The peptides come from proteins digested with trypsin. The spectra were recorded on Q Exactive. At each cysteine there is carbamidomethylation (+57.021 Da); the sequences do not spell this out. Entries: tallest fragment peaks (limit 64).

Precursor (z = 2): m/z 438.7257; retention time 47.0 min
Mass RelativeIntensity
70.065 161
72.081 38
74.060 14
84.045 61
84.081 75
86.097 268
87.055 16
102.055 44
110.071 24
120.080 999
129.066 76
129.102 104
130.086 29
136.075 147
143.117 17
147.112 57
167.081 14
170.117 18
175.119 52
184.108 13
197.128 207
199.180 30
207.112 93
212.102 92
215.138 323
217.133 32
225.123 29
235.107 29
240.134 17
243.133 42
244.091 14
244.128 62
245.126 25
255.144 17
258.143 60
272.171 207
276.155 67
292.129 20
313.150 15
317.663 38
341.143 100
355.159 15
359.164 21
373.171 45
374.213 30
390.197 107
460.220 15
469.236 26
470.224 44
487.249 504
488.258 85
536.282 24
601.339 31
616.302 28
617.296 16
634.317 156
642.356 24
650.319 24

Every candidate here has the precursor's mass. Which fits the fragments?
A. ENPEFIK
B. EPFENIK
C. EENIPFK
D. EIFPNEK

Chosen: D (EIFPNEK). Matched b and y fragment ions: 3 for A, 1 for B, 1 for C and 8 for D.

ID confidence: confident
Ions assigned: y1 (147.112) | y2 (276.155) | y4++ (244.128) | y5 (634.317) | y5++ (317.663) | b2 (243.133) | b3 (390.197) | b4 (487.249) | y1-H2O (129.102) | y1-NH3 (130.086) | y2-H2O (258.143) | y3-NH3 (373.171) | y4-H2O (469.236) | y4-NH3 (470.224) | y5-H2O (616.302) | y5-NH3 (617.296) | b2-H2O (225.123) | a1 (102.055) | a2 (215.138) | PN-CO internal (184.108) | PN internal (212.102) | FP-CO internal (217.133) | NE internal (244.091) | FP internal (245.126) | PNE internal (341.143) | imm. P (70.065) | imm. E-H2O (84.045) | imm. K-NH3 (84.081) | imm. L/I (86.097) | imm. N (87.055) | imm. F (120.080)